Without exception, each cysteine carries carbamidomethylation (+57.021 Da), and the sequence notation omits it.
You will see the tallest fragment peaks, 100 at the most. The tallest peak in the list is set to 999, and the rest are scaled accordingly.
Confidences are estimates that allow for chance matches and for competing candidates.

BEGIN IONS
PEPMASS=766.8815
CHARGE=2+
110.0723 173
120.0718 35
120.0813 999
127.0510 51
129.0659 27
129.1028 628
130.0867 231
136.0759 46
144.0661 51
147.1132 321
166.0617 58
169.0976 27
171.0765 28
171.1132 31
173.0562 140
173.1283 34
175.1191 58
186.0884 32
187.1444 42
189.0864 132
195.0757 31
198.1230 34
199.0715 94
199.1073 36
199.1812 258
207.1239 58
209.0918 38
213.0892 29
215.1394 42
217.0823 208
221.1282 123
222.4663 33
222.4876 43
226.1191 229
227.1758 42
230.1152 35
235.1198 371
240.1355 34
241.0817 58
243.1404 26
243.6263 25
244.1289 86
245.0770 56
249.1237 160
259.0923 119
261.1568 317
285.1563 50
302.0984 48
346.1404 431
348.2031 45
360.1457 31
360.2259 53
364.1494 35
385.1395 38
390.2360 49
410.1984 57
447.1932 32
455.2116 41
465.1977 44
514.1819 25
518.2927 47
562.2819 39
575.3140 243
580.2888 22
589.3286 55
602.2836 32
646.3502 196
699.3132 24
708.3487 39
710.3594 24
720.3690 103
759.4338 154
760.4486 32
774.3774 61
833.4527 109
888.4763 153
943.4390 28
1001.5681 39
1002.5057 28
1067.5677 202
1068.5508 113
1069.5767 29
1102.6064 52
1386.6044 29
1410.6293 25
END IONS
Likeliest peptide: GDEETLELAGGAGSVK, 90%
Modifications: none
Molecular formula: C63H105N17O27
Calculated mass: 1531.7366 Da
Error: +7.7 ppm
Matched intensity: 27%
Cleavages seen: 11 of 15
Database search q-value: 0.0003
Protein: Signal recognition particle subunit SRP72 (SMACR_07024, A0A8S9A1F2)
Neutral mass: 1531.748 Da
Interpreted peaks:
129.1028 → y1-H2O
130.0867 → y1-NH3
147.1132 → y1
173.0562 → b2
302.0984 → b3
390.2360 → y4
514.1819 → b5-H2O
518.2927 → y6
575.3140 → y7
646.3502 → y8
759.4338 → y9
888.4763 → y10
1001.5681 → y11
1102.6064 → y12
Further peaks fit a co-eluting peptide: DTFTPHLMTQVNK (2+, m/z 766.38): b2 217.0823, y2 261.1568, y3 360.2259, b3 364.1494, b4 465.1977, y5 589.3286, b6 699.3132, y6 720.3690, y7 833.4527, b8 943.4390, y9 1067.5677

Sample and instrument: Material from Sordaria macrospora was analysed. Sample details: material: mycelium, biotin affinity-enriched proteins; medium: Biomalt maize medium. The digest was prepared with trypsin. Instrument for these spectra: Q Exactive HF. The peak lists were processed by MaxQuant, which moves fragments of known charge to their 1+ m/z.